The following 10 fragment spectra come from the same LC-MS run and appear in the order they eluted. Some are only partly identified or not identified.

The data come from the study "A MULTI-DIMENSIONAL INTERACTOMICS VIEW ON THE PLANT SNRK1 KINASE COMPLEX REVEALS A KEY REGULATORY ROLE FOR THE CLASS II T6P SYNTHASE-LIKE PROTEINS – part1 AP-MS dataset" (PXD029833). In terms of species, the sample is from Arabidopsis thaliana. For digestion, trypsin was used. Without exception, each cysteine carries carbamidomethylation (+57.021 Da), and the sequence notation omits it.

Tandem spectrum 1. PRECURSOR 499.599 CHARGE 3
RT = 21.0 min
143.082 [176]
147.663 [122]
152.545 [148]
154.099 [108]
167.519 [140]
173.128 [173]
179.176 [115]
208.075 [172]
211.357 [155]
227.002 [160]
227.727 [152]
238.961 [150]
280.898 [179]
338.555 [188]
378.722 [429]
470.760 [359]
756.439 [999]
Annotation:
y7 756.439
y7(2+) 378.722
y9(2+) 470.760
Proposed sequence: GGSLQNPSPTAPSRK 60%; else anything else 40%

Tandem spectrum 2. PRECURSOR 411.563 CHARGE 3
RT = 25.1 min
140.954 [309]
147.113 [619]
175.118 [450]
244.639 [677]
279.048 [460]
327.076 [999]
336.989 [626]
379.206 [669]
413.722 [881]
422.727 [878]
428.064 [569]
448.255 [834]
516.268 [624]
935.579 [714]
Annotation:
y1 147.113
b3 379.206
b4 516.268
b7(2+) 422.727
b7-18(2+) 413.722
Proposed sequence: HQLHLQSIEK 90%
Calculated monoisotopic mass: 1231.6673 Da; Backbone bonds with an ion: 4 of 9; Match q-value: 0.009

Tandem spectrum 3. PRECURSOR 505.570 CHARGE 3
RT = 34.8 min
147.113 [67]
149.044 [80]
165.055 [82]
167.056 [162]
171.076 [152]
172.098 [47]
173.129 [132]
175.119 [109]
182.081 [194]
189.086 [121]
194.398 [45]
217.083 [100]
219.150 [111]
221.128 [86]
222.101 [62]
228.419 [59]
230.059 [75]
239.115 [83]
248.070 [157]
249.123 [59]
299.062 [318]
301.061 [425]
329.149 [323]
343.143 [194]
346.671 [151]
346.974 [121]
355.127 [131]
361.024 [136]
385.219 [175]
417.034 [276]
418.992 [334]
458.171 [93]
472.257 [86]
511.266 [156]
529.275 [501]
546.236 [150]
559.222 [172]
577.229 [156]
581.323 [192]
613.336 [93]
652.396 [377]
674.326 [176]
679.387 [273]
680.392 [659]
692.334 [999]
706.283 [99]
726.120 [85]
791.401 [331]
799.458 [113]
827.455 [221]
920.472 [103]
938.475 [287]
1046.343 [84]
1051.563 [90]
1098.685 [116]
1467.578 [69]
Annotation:
y1 147.113
y3 385.219
y4 472.257
y5 529.275
y6 692.334
y6(2+) 346.671
y7 791.401
y8 938.475
y9 1051.563
b2 217.083
b5 577.229
y5-18 511.266
y6-18 674.326
y8-18 920.472
b5-18 559.222
b6-18 706.283
a2 189.086
Proposed sequence: TDCSIFVYGSHTK 99%
Calculated monoisotopic mass: 1513.6871 Da; Backbone bonds with an ion: 9 of 12; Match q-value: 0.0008

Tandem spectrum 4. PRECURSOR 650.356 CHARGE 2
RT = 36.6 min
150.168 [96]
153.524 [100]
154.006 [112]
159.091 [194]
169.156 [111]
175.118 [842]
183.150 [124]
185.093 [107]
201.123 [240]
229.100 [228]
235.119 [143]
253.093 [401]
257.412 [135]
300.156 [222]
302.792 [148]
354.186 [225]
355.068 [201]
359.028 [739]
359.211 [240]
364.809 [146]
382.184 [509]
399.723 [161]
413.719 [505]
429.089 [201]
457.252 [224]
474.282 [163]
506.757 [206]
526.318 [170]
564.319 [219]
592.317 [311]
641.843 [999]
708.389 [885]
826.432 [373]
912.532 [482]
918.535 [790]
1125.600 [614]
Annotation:
y1 175.118
y3 474.282
y5 708.389
y7 918.535
b3 382.184
b5 592.317
b7 826.432
b7(2+) 413.719
b8(2+) 506.757
b9 1125.600
y3-17 457.252
a3 354.186
p-17(2+) 641.843
int(PH) 235.119
immonium W 159.091
Proposed sequence: [-17.0265]-QNRPIPHWIR 98%
Calculated monoisotopic mass: 1298.6996 Da; Backbone bonds with an ion: 5 of 9; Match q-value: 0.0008

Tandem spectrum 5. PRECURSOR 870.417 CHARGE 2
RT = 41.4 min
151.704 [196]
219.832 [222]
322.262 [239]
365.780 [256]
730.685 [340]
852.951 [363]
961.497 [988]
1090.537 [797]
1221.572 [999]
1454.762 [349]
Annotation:
y9 961.497
y10 1090.537
y11 1221.572
Proposed sequence: SFGNLMEASNTNDLVK 60%; else anything else 40%

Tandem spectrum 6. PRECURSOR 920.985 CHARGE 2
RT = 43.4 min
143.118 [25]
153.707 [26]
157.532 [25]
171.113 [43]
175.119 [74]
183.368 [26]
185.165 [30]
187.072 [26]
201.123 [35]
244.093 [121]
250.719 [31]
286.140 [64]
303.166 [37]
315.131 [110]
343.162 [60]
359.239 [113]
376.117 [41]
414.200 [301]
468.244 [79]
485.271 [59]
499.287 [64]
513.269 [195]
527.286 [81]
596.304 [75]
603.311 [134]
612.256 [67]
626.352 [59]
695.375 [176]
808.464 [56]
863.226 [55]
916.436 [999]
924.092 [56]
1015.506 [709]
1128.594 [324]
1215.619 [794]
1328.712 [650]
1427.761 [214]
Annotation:
y1 175.119
y3 359.239
y5 603.311
y8 916.436
y9 1015.506
y10 1128.594
y11 1215.619
y12 1328.712
y13 1427.761
b2 171.113
b3 286.140
b4 414.200
b5 513.269
b6 626.352
b7-18 695.375
b8-18 808.464
a2 143.118
a5 485.271
int(AD) 187.072
int(LS) 201.123
int(DQ) 244.093
int(ADQ) 315.131
int(DQV) 343.162
Proposed sequence: VADQVLSIVPTDEDAIR 99%
Calculated monoisotopic mass: 1839.9578 Da; Backbone bonds with an ion: 11 of 16; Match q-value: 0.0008

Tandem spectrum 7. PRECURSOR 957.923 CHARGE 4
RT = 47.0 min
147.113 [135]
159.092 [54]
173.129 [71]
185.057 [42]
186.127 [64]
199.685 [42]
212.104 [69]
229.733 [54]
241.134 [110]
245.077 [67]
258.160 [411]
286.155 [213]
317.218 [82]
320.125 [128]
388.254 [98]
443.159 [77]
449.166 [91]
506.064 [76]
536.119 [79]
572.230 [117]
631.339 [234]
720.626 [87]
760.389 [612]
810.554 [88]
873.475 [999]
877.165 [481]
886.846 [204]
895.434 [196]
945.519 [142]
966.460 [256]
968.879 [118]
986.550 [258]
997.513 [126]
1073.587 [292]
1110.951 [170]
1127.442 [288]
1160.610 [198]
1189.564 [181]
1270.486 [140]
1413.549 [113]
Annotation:
y1 147.113
y3 317.218
y4 388.254
y6 631.339
y7 760.389
y8 873.475
y9 986.550
y10 1073.587
y11 1160.610
b2 286.155
b20(2+) 1110.951
b26-17(2+) 1413.549
a2 258.160
int(PN) 212.104
int(DE) 245.077
int(FGD) 320.125
int(FGDE) 449.166
int(PNSSAD) 572.230
immonium W 159.092
Proposed sequence: WVPNSSADGMLSNSMHDNNYFGDESSIIENEAAVK 90%
Calculated monoisotopic mass: 3827.6679 Da; Backbone bonds with an ion: 11 of 34; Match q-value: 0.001

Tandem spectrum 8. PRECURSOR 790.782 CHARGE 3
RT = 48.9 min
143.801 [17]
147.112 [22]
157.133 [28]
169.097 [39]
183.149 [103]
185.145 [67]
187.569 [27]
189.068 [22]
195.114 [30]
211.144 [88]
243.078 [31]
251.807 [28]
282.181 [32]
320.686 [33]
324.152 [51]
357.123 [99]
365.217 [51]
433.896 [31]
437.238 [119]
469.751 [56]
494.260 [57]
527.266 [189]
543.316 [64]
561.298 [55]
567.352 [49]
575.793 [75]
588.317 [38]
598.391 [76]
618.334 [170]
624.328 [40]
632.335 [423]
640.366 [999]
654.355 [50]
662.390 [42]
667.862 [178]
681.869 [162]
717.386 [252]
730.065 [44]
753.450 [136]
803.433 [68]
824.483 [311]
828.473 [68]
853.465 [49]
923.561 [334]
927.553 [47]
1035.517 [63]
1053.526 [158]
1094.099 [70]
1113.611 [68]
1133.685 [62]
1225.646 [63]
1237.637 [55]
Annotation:
y1 147.112
y5 543.316
y6 640.366
y6(2+) 320.686
y7 753.450
y8 824.483
y9 923.561
y11 1133.685
y11(2+) 567.352
b3 282.181
b11 1237.637
b12(2+) 667.862
a2 157.133
int(AP) 169.097
int(LP-28) 183.149
int(PP) 195.114
int(LP) 211.144
int(PPE) 324.152
int(PPAV) 365.217
int(PPEL) 437.238
int(PPAVE) 494.260
int(PPELPK) 662.390
Proposed sequence: LAPPELPKFEDPIVALPPAVEK 90%
Calculated monoisotopic mass: 2369.3246 Da; Backbone bonds with an ion: 9 of 21; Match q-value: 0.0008

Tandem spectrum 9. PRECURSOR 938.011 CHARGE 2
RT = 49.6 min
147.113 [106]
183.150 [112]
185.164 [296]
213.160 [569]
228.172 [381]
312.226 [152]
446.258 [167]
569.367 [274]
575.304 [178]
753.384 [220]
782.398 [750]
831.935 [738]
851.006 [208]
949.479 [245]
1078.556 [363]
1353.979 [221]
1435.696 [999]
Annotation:
y1 147.113
y4 446.258
y5 575.304
y12 1435.696
y13(2+) 782.398
y14(2+) 831.935
b2 213.160
b3 312.226
b5 569.367
y2-18 228.172
a2 185.164
Proposed sequence: VIVKEEVENFLEEAVK 99%
Calculated monoisotopic mass: 1874.0037 Da; Backbone bonds with an ion: 7 of 15; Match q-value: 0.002

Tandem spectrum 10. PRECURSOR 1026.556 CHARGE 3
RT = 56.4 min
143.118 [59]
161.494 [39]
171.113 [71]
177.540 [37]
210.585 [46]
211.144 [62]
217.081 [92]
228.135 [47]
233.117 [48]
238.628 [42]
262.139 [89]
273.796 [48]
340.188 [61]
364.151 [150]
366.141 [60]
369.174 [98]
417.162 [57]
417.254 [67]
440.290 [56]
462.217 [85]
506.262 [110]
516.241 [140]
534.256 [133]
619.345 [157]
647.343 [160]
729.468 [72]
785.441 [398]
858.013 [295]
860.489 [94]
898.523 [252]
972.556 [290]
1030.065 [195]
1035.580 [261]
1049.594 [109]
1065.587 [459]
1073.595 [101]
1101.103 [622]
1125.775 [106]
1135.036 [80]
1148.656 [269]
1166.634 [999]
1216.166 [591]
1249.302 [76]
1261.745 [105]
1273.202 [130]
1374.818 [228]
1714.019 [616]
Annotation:
y2 262.139
y4 462.217
y7 785.441
y8 898.523
y9 1035.580
y10 1148.656
y11 1261.745
y12 1374.818
y15 1714.019
y17(2+) 972.556
y18(2+) 1030.065
y19(2+) 1065.587
y20(2+) 1101.103
y21(2+) 1166.634
y22(2+) 1216.166
b2 171.113
b5 534.256
b6 647.343
b4-18 369.174
b5-18 516.241
a2 143.118
a5 506.262
a6 619.345
int(PL) 211.144
int(SE) 217.081
int(EPL) 340.188
int(SEF) 364.151
int(ADTE) 417.162
Proposed sequence: GISEFIVMAADTEPLEILLHLPLLAEDK 99%
Calculated monoisotopic mass: 3076.6406 Da; Backbone bonds with an ion: 17 of 27; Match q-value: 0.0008